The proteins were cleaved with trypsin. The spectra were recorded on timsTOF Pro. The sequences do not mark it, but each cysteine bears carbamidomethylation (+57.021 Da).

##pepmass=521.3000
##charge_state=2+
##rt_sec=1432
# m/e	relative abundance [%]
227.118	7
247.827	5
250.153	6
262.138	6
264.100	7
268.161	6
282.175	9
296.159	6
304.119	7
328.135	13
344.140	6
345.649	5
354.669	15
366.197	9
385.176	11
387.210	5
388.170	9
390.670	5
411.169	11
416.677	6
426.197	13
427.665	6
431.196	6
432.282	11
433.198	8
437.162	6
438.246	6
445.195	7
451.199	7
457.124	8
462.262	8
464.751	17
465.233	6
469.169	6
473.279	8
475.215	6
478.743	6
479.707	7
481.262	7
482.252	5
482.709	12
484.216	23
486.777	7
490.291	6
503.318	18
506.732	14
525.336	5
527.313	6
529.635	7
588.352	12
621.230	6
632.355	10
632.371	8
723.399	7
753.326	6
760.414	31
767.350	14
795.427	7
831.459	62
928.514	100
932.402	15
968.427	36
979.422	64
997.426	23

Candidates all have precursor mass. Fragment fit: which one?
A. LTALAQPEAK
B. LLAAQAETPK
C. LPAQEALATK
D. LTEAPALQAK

It's C: LPAQEALATK.

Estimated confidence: firm
Interpreted peaks: 426.197 [int(PAQE)], 432.282 [y4], 464.751 [y9 2+], 503.318 [y5], 632.355 [y6], 723.399 [b7], 760.414 [y7], 831.459 [y8], 928.514 [y9]